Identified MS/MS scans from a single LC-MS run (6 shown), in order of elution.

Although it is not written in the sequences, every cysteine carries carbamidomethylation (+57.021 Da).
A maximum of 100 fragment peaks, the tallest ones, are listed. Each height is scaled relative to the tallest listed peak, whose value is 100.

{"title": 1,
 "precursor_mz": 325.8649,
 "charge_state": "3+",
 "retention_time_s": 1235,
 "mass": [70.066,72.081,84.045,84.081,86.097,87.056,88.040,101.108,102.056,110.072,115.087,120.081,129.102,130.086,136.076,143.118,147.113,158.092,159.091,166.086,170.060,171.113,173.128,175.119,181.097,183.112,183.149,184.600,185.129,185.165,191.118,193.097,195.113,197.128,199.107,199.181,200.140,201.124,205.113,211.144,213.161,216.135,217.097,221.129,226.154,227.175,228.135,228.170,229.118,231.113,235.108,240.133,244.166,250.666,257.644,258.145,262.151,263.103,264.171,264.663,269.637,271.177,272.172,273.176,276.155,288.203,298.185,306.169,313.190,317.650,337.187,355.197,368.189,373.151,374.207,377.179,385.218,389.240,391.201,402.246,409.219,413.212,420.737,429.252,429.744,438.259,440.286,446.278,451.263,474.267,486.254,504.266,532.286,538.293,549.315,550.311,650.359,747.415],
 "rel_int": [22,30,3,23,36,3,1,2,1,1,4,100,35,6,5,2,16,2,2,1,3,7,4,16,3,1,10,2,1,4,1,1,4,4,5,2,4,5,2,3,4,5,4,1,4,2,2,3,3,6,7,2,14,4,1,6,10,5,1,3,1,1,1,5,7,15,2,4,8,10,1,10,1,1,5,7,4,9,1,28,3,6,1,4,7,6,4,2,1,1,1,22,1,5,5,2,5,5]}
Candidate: VKPTFNIR selected as M+1 (confident)
Fragment ions:
  70.066 Imm-P
  72.081 Imm-V
  84.081 Imm-K-NH3
  86.097 Imm-L/I
  87.056 Imm-N
  101.108 Imm-K
  120.081 Imm-F
  158.092 y_1-NH3
  171.113 int PT-CO
  175.119 y_1
  181.097 int PT-H2O
  199.107 int PT
  200.140 int NI-CO
  211.144 b_2-NH3
  226.154 int KP
  228.135 int NI
  228.170 b_2
  271.177 y_2-NH3
  288.203 y_2
  374.207 y_6 2+
  385.218 y_3-NH3
  402.246 y_3
  429.252 y_7-H2O 2+
  429.744 y_7-NH3 2+
  438.259 y_7 2+
  474.267 int KPTF
  532.286 y_4-NH3
  549.315 y_4
  650.359 y_5
  747.415 y_6

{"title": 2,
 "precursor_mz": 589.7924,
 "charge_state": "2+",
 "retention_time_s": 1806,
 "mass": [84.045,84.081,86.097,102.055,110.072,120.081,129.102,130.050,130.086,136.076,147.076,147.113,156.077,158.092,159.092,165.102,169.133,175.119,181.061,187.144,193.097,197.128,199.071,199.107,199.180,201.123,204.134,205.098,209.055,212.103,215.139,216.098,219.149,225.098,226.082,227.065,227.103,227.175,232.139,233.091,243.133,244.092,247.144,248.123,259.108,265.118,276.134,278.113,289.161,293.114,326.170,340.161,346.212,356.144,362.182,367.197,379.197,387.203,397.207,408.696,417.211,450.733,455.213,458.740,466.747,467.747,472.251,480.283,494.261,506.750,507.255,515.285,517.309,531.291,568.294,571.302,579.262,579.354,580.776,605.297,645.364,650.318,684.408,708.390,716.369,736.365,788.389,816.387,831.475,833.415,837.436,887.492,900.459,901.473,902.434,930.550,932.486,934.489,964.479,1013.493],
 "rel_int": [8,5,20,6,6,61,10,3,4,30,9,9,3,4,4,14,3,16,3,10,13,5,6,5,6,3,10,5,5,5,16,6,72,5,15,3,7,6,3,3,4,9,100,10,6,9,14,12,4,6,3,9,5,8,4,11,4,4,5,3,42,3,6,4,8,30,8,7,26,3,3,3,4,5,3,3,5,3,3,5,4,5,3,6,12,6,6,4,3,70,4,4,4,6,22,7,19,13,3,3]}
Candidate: ENPEEVIYGK selected as M+1 (confident)
Fragment ions:
  84.045 Imm-E-H2O
  84.081 Imm-K-NH3
  86.097 Imm-L/I
  102.055 a_1
  129.102 y_1-H2O
  130.086 y_1-NH3
  136.076 Imm-Y
  147.113 y_1
  204.134 y_2
  216.098 a_2
  226.082 b_2-H2O
  227.065 b_2-NH3
  244.092 b_2
  367.197 y_3
  458.740 y_8-H2O 2+
  467.747 y_8 2+
  480.283 y_4
  579.354 y_5
  580.776 precursor-NH3 2+
  708.390 y_6
  837.436 y_7
  934.489 y_8

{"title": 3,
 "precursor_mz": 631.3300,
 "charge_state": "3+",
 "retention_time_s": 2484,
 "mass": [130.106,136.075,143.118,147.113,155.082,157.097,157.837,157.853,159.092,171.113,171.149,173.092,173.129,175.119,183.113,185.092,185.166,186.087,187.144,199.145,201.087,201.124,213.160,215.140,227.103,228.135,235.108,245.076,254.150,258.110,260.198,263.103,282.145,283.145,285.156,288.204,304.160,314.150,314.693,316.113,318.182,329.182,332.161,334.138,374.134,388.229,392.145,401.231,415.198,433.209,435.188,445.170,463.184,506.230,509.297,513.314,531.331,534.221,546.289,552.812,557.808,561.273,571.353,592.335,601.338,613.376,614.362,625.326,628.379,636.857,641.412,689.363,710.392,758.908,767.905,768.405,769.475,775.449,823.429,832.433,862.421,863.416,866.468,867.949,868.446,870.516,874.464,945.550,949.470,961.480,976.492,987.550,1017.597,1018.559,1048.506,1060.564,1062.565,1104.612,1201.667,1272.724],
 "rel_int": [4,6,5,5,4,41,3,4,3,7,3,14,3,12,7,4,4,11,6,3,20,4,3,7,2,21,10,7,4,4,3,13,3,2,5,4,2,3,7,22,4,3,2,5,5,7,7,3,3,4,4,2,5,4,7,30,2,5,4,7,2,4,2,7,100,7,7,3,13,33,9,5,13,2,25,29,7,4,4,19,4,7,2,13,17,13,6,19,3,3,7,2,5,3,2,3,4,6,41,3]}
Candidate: GVAEDFAPSFTQKPQLR selected as M+1 (confident)
Fragment ions:
  143.118 int VA-CO
  157.097 b_2
  171.113 int VA
  173.092 int AE-CO
  175.119 y_1
  185.092 int PS
  201.087 int AE
  228.135 b_3
  235.108 int SF
  245.076 int ED
  263.103 int DF
  288.204 y_2
  314.150 int PSF-H2O
  316.113 int AED
  332.161 int PSF
  334.138 int DFA
  374.134 int EDF-H2O
  392.145 int EDF
  433.209 int PSFT
  463.184 int AEDF
  509.297 y_8 2+
  513.314 y_4
  552.812 y_9 2+
  592.335 y_10-H2O 2+
  601.338 y_10 2+
  625.326 precursor-NH3 3+
  636.857 y_11 2+
  641.412 y_5
  689.363 int PSFTQK
  710.392 y_12 2+
  767.905 y_13 2+
  768.405 y_13 2+ 13C
  769.475 y_6
  823.429 y_14-H2O 2+
  832.433 y_14 2+
  867.949 y_15 2+
  868.446 y_15 2+ 13C
  870.516 y_7
  1104.612 y_9
  1201.667 y_10

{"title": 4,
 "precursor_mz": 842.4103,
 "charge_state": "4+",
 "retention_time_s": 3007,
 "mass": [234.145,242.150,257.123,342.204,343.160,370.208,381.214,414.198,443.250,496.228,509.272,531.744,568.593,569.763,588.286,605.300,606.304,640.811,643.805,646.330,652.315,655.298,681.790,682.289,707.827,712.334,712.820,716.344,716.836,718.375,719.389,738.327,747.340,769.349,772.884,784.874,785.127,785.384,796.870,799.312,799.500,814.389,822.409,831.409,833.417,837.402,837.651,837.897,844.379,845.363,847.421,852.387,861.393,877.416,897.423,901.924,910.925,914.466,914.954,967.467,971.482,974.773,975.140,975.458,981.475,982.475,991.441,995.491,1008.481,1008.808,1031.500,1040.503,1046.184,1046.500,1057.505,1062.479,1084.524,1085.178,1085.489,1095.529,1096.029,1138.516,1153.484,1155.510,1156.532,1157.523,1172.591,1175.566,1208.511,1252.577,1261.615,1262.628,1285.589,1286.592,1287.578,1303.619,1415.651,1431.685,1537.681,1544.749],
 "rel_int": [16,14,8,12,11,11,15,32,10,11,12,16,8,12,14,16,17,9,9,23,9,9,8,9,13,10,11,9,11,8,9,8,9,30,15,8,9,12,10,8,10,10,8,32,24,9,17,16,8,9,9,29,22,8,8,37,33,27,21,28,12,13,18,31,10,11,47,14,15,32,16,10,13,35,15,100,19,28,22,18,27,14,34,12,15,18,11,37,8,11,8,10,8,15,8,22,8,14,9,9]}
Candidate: IDLTYEHEHLGDNPSVLQQIACGQHQFSK selected as M+2 (confident)
Fragment ions:
  234.145 y_2
  242.150 int LQ
  257.123 int QQ
  342.204 b_3
  370.208 int LQQ
  381.214 y_3
  443.250 b_4
  496.228 y_8 2+
  509.272 y_4
  531.744 y_9 2+
  569.763 b_9 2+
  588.286 y_10 2+
  643.805 y_11-NH3 2+
  646.330 y_5
  652.315 y_11 2+
  707.827 y_12-NH3 2+
  712.334 b_12 2+
  716.344 y_12 2+
  769.349 b_13 2+
  772.884 y_13 2+
  784.874 y_27 4+
  785.127 y_27 4+ 13C
  785.384 y_27 4+ 13C2
  814.389 y_7-NH3
  822.409 y_14 2+
  831.409 y_7
  837.402 precursor-H2O 4+
  837.651 precursor-NH3 4+
  837.897 precursor-NH3 4+ 13C
  852.387 b_15-H2O 2+
  861.393 b_15 2+
  877.416 y_23 3+
  901.924 b_16-H2O 2+
  910.925 b_16 2+
  914.466 y_16 2+
  967.467 b_17 2+
  971.482 y_17 2+
  991.441 y_8
  1008.481 y_26 3+
  1008.808 y_26 3+ 13C
  1031.500 b_18 2+
  1057.505 y_19 2+
  1062.479 y_9
  1084.524 y_28 3+
  1095.529 b_19 2+
  1096.029 b_19 2+ 13C
  1138.516 b_9
  1175.566 y_10
  1286.592 y_11-NH3
  1303.619 y_11
  1431.685 y_12
  1537.681 b_13
  1544.749 y_13

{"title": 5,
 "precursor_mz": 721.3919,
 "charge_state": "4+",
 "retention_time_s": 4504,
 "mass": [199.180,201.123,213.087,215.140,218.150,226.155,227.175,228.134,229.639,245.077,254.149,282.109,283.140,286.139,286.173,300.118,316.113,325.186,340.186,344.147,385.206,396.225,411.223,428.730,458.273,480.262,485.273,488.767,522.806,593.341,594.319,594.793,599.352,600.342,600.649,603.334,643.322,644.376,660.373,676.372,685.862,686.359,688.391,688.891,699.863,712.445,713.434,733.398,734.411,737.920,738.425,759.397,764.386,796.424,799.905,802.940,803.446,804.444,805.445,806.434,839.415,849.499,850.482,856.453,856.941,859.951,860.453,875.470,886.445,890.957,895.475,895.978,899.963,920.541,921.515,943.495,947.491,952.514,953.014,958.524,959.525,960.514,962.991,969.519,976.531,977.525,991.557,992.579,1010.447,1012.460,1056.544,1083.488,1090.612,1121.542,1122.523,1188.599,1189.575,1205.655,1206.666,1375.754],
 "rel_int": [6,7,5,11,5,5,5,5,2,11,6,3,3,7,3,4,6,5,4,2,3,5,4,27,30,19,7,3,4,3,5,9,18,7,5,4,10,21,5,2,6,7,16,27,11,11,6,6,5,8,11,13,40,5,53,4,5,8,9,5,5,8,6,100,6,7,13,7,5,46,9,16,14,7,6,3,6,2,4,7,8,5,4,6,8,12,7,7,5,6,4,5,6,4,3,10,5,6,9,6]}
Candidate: LLEEHAIHMNPLEALSILPDSVPVSR selected as M+2 (confident)
Fragment ions:
  199.180 a_2
  201.123 int LS
  213.087 int PD
  227.175 b_2
  229.639 y_4 2+
  282.109 int PDS-H2O
  300.118 int PDS
  325.186 int NPL
  340.186 int PLE
  411.223 int PLEA
  428.730 y_8 2+
  458.273 y_4
  485.273 y_9 2+
  594.793 b_10 2+
  643.322 b_11 2+
  644.376 y_6
  699.863 b_12 2+
  733.398 y_14-NH3 2+
  759.397 y_7
  764.386 b_13 2+
  799.905 b_14 2+
  806.434 b_7
  839.415 y_8-NH3
  856.453 y_8
  890.957 b_16-H2O 2+
  899.963 b_16 2+
  943.495 b_8
  947.491 b_17-H2O 2+
  952.514 y_9-NH3
  960.514 y_18-H2O 2+
  1056.544 b_9-H2O
  1188.599 b_10

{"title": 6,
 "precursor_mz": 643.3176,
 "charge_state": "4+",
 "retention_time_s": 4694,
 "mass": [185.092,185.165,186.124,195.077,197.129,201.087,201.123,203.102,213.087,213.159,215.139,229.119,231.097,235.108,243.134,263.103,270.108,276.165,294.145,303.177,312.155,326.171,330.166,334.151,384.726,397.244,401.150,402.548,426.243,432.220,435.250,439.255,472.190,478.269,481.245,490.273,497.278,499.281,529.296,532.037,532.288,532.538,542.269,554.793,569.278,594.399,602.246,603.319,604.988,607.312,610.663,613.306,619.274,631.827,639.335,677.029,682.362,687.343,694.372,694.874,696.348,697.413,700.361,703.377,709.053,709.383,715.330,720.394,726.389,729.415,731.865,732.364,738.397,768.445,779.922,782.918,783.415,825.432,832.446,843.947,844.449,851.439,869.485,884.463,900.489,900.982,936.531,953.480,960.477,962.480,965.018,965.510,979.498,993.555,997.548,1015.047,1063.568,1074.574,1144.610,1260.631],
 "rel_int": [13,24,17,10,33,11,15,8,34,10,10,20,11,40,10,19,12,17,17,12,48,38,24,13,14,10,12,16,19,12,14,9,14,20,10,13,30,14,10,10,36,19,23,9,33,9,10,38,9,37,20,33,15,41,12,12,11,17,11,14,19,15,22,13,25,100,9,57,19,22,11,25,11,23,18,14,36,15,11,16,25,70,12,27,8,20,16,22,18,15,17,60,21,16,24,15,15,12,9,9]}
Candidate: LDENFLIDFAEGPDGPLLAHETR selected as M+1 (confident)
Fragment ions:
  201.123 a_2
  229.119 b_2
  270.108 int GPD
  276.165 y_2
  330.166 a_3
  402.548 y_11 3+
  497.278 y_9 2+
  542.269 y_4
  554.793 y_10 2+
  602.246 b_5-NH3
  603.319 y_11 2+
  613.306 y_5
  619.274 b_5
  631.827 y_12 2+
  687.343 y_13-H2O 2+
  696.348 y_13 2+
  715.330 b_6-NH3
  726.389 y_6
  731.865 y_14 2+
  732.364 b_6
  936.531 y_8
  960.477 b_8
  993.555 y_9

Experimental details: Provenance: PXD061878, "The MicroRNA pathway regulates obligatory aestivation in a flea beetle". The sample was prepared from Psylliodes chrysocephalus. Sample conditions: material: whole body, adult females (pool of 4). Digestion: trypsin. Fragmentation: HCD; instrument: Q Exactive.